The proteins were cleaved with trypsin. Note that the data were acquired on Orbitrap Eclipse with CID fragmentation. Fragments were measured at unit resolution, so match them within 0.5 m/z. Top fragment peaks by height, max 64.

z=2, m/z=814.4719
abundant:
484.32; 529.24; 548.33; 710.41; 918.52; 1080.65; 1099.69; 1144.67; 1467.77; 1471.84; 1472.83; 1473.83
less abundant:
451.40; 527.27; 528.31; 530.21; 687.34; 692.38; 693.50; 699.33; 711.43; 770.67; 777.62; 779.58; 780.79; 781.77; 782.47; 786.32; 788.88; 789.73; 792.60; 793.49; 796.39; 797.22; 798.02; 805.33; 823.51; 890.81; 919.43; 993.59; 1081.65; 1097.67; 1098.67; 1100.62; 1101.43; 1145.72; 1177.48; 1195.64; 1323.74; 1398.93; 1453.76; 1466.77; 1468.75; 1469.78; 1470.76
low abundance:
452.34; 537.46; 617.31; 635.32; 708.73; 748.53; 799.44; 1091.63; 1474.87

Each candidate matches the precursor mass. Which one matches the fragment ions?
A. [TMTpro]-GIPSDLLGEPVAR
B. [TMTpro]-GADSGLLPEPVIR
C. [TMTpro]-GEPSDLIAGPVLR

[TMTpro]-GADSGLLPEPVIR, option B.

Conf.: 99%
Annotated peaks: 484.32 y4 | 548.33 b3 | 617.31 b4-H2O | 635.32 b4 | 692.38 b5 | 710.41 y6 | 711.43 y6 iso1 | 805.33 prec-H2O^2+ | 823.51 y7 | 918.52 b7 | 919.43 b7 iso1 | 993.59 y9 | 1080.65 y10 | 1081.65 y10 iso1 | 1144.67 b9 | 1145.72 b9 iso1 | 1195.64 y11 | 1453.76 b12